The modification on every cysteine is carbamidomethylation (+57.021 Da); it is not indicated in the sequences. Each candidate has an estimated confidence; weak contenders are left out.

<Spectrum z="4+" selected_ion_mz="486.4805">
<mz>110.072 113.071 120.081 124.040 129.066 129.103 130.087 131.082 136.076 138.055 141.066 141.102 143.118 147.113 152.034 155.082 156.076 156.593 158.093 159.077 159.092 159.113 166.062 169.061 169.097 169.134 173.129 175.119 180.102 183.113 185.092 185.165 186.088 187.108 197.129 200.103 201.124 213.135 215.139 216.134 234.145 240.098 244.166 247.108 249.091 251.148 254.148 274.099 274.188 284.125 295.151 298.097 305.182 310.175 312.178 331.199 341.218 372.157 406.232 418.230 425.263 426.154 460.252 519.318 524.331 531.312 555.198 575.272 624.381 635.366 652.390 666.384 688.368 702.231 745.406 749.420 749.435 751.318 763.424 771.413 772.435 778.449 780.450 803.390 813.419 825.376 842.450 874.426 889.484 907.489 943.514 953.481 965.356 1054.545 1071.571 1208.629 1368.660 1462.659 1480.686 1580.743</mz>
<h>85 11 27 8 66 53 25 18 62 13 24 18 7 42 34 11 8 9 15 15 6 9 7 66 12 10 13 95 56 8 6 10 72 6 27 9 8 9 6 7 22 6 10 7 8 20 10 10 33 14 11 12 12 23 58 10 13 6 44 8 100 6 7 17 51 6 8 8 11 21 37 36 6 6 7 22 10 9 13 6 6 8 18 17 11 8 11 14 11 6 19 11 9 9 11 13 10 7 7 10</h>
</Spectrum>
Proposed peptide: GQLM[Oxidation]ECHQYQQVLHR
How sure: 99%
Other possibilities: none
Molecular formula: C81H127N27O25S2
Monoisotopic mass: 1941.8938 Da
Mass error: -0.5 ppm
Explained intensity: 45%
Backbone bonds with an ion: 11 of 14
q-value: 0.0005
Measured neutral mass: 1941.893 Da
Labelled peaks:
m/z 175.119: y(1)
m/z 312.178: y(2)
m/z 156.593: y(2)^2
m/z 425.263: y(3)
m/z 213.135: y(3)^2
m/z 524.331: y(4)
m/z 652.390: y(5)
m/z 780.450: y(6)
m/z 943.514: y(7)
m/z 1071.571: y(8)
m/z 1208.629: y(9)
m/z 1368.660: y(10)
m/z 186.088: b(2)
m/z 295.151: y(2)-17
m/z 635.366: y(5)-17
m/z 763.424: y(6)-17
m/z 1054.545: y(8)-17
m/z 1480.686: y(11)-17
m/z 1580.743: y(12)-64
m/z 169.061: b(2)-17
m/z 751.318: b(12)-17^2
m/z 158.093: a(2)
m/z 251.148: int. LH
m/z 298.097: int. CH
m/z 341.218: int. QVL
m/z 426.154: int. CHQ
m/z 555.198: int. ECHQ
m/z 110.072: imm(H)
m/z 136.076: imm(Y)

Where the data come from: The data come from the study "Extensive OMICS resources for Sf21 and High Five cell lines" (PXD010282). Species listed for the study: Spodoptera frugiperda and Trichoplusia ni. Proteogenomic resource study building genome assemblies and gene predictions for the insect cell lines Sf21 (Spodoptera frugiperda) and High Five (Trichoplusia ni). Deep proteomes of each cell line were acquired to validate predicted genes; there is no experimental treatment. The sample: strain: Sf21; material: cells; extract: tryptic peptides, high pH reversed-phase prefractionated; method: MaxQuant Andromeda peak list, HCD FTMS. Proteins were cut into peptides with trypsin. Fragments with a clear isotope pattern were recalculated as singly charged ions.